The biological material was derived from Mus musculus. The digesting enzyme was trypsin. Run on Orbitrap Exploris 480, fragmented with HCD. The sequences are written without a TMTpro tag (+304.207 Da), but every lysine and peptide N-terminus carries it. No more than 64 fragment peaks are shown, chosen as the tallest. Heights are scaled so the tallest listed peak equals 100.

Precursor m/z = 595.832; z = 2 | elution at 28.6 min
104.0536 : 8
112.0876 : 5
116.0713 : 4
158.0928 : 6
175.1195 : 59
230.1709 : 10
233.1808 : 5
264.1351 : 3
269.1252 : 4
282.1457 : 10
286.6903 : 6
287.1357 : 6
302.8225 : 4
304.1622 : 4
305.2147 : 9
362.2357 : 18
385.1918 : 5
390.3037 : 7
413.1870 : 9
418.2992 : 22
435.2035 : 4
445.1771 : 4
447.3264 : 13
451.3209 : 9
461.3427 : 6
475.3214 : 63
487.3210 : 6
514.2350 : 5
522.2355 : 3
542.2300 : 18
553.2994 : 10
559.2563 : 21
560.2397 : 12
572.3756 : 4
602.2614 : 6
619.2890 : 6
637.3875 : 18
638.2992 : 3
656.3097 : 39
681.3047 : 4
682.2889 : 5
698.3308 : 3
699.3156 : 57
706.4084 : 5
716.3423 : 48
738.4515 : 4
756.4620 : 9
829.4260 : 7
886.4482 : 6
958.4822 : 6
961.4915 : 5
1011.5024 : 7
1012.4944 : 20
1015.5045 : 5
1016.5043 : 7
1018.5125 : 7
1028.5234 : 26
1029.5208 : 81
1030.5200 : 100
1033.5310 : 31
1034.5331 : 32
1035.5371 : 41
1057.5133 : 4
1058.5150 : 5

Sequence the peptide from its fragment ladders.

Neutral mass 1189.649 Da (precursor m/z 595.832, 2+).

y series read C-terminus first; origin at water plus a proton (19.018):
y1 175.1195: +156.1017 = R
y2 304.1622: +129.0427 = E
y3 435.2035: +131.0413 = M
y4 522.2355: +87.0320 = S
y5 619.2890: +97.0535 = P
y6 716.3423: +97.0533 = P
y7 829.4260: +113.0837 = L/I
What remains between the final y ion and the whole peptide (MH+)? 361.23 = G with the terminal +304.21

Beginning at a proton (1.007), read the b ions from the N-terminus:
b1 362.2357: +361.2284 = G with the terminal +304.21
b2 475.3214: +113.0857 = L/I
b3 572.3756: +97.0542 = P
b5 756.4620: +184.0864 = a gap (could be P + S, in either order)
Going from the last b ion to the whole peptide (MH+ minus water): 416.18 = a stretch that the mass alone does not identify

The spectrum matches GLPPSMER, whose calculated mass is 1189.645 Da. Note that the steps do not separate L from I.

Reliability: very strong, 99%
Explained peaks:
- imm M, 104.0536
- imm R-NH3, 112.0876
- y1-NH3+, 158.0928
- y1+, 175.1195
- int PPS-H2O, 264.1351
- int PPS, 282.1457
- y2-NH3+, 287.1357
- y2+, 304.1622
- tag ion, 305.2147
- b1+, 362.2357
- int PPSM, 413.1870
- y3+, 435.2035
- int PSME, 445.1771
- a2+, 447.3264
- b2+, 475.3214
- y4+, 522.2355
- int PPSME, 542.2300
- b3+, 572.3756
- y5-NH3+, 602.2614
- y5+, 619.2890
- y6-H2O+, 698.3308
- y6-NH3+, 699.3156
- y6+, 716.3423
- b5-H2O+, 738.4515
- b5+, 756.4620
- y7+, 829.4260